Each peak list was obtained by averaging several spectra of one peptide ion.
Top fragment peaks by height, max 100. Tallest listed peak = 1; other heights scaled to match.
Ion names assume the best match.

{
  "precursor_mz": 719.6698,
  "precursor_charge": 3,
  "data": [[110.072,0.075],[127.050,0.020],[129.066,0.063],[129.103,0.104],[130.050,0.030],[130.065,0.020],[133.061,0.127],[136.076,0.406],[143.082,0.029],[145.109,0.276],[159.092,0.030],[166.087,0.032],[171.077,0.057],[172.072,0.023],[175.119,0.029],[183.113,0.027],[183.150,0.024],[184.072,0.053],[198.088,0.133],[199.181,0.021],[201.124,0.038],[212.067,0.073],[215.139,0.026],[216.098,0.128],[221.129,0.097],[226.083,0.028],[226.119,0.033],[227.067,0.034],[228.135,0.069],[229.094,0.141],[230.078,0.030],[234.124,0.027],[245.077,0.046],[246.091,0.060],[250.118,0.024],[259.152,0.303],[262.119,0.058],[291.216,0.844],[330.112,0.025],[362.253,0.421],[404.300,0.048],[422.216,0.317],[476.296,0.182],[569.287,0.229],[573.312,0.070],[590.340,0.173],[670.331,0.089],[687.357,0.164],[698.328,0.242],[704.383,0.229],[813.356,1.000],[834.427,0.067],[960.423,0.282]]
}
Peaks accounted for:
  136.076 Imm-Y
  145.109 whole tag
  198.088 NT-H2O internal
  216.098 NT internal
  227.067 ED-H2O internal
  229.094 NN internal
  234.124 FN-CO internal
  245.077 ED internal
  246.091 MN internal
  259.152 b1
  262.119 FN internal
  291.216 y1
  362.253 y2
  422.216 b2
  476.296 y3
  569.287 b3
  573.312 y4-NH3
  590.340 y4
  670.331 a4
  687.357 y5-NH3
  698.328 b4
  704.383 y5
  813.356 b5
  834.427 y6-NH3
  960.423 b6
Suggested sequence: [iTRAQ4plex]-NYFEDFMNTFNNNAK[iTRAQ4plex], very strong
Bond coverage: 11 of 14
Order taken from the database: M7-F10

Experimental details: Organism of origin: Plasmodium falciparum. These are HCD spectra.